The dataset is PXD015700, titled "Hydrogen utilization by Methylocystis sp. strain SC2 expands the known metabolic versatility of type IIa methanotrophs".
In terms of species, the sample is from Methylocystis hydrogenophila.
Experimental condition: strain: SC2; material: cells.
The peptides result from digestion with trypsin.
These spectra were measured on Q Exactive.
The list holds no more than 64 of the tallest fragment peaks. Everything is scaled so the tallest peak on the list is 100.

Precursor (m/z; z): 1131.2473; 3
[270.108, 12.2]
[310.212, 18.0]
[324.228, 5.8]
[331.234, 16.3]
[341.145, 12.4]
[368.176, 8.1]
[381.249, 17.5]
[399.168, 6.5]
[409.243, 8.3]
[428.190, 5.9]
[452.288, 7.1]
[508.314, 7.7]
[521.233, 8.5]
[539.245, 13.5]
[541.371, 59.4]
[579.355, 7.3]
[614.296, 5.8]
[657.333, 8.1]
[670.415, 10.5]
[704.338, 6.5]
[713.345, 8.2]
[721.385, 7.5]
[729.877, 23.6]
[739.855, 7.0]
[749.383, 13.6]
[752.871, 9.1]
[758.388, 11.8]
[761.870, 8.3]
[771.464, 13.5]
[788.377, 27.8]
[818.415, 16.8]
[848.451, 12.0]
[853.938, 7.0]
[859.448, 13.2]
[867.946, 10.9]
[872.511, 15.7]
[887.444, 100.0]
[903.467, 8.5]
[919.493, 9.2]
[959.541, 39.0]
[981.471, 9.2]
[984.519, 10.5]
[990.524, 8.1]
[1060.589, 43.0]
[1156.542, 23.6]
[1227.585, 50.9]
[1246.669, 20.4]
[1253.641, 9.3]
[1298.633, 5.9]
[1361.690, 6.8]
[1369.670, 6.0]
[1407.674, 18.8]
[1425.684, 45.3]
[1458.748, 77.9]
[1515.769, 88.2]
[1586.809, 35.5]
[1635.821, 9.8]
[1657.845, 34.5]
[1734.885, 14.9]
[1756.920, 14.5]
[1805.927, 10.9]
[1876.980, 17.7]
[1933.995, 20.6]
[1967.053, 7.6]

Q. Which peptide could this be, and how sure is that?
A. GYSLVHMVPGDAPTPIVAAGPDWTSTTEPIIAK (prob. 0.99)

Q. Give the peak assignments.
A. b8 887.44, y14 1515.77, y13 1458.75, y5 541.37, b12 1227.59, b14 1425.68, y10 1060.59, y9 959.54, y15 1586.81, y16 1657.85, b7 788.38, b11 1156.54, y13++ 729.88, b20 1934.00, y11 1246.67, b14-H2O 1407.67, internal PIV 310.21, b19 1876.98, internal PIVA 381.25, b16++ 818.42, y3 331.23, y8 872.51, b17 1734.89, y17 1756.92, y14-H2O++ 749.38, internal PGDAPT 539.25, y7 771.46, a8 859.45, internal PGDA 341.15, internal PGD 270.11, y14++ 758.39, b17++ 867.95, b18 1805.93, y6 670.42, b16 1635.82, b15-H2O++ 752.87, b18++ 903.47, internal PTPI 409.24, b15++ 761.87, b14++ 713.35, internal VHM 368.18, b6 657.33, internal PTPIV 508.31, y19 1967.05, internal PTPIVA 579.36, internal PIVAA 452.29, y12 1361.69, internal PDW 399.17, b14-H2O++ 704.34, b12++ 614.30, internal PII 324.23

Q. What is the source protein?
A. Chitooligosaccharide deacetylase (F7D13_06580, A0ABX6EGB6, Methylocystis rosea), residues 278 to 310.

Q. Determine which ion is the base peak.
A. The annotation at m/z 887.444 is b8, which stands for the first 8 residues (GYSLVHMV), charge 1+.